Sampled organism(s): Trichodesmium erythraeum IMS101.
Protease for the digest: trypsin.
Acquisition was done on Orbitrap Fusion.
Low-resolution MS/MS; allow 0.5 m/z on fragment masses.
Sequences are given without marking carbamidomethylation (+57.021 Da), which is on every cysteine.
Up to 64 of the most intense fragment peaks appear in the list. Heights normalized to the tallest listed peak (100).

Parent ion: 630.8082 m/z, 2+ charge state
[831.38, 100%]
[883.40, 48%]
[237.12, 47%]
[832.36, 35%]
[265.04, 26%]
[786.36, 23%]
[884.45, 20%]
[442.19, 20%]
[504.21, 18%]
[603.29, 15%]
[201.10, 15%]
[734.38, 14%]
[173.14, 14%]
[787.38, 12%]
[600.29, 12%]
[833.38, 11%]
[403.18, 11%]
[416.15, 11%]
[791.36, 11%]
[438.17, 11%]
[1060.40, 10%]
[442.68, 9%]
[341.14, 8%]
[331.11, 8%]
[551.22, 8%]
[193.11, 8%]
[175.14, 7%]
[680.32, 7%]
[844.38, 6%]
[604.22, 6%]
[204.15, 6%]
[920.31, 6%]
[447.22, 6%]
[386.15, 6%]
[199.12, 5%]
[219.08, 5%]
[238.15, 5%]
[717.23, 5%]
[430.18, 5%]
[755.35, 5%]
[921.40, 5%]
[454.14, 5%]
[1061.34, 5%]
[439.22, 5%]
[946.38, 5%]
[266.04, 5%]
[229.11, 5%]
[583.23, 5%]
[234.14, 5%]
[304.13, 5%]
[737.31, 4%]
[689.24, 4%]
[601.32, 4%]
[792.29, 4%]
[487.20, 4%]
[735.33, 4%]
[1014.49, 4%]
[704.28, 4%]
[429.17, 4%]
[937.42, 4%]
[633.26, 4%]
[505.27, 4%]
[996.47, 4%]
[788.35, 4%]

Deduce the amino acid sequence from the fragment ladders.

The 2+ precursor ion, m/z 630.8082, has neutral mass 1259.602 Da.

The y series is read from the C-terminus and starts from water plus a proton (19.018):
y1 175.14: +156.12 = R
y3 403.18: +228.04 = possibly D + L/I, or E + V, or M + P, or N + N
y4 504.21: +101.03 = T
y5 603.29: +99.08 = V
y6 734.38: +131.09 = M
y7 831.38: +97.00 = P
y8 946.38: +115.00 = D
y9 1060.40: +114.02 = N
MH+ - last y ion: 200.21 = possibly A + E, or L/I + S, or T + V

b ladder (N-terminus first), start = proton (1.007):
b2 201.10: +200.09 = possibly A + E, or L/I + S, or T + V
b4 430.18: +229.08 = possibly D + N, or K/Q + T

These steps get as far as [200.09 Da]NDPMVT[228.04 Da]R, leaving the gaps open.

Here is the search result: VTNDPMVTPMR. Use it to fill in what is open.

200.09 Da is VT, whose residues add up to 200.116.
228.04 Da is PM, whose residues add up to 228.093.
Its calculated mass is 1259.600 Da, and the precursor gives 1259.602.

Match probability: 99%
Peak annotations: a2 at 173.14 | y1 at 175.14 | b2 at 201.10 | y3-NH3 at 386.15 | y3 at 403.18 | y7++ at 416.15 | b4 at 430.18 | y4-NH3 at 487.20 | y4 at 504.21 | y4 M+1 at 505.27 | y5 at 603.29 | y5 M+1 at 604.22 | y6-NH3 at 717.23 | y6 at 734.38 | y6 M+1 at 735.33 | y7 at 831.38 | y7 M+1 at 832.36 | b9-H2O at 937.42 | y8 at 946.38 | y9 at 1060.40 | y9 M+1 at 1061.34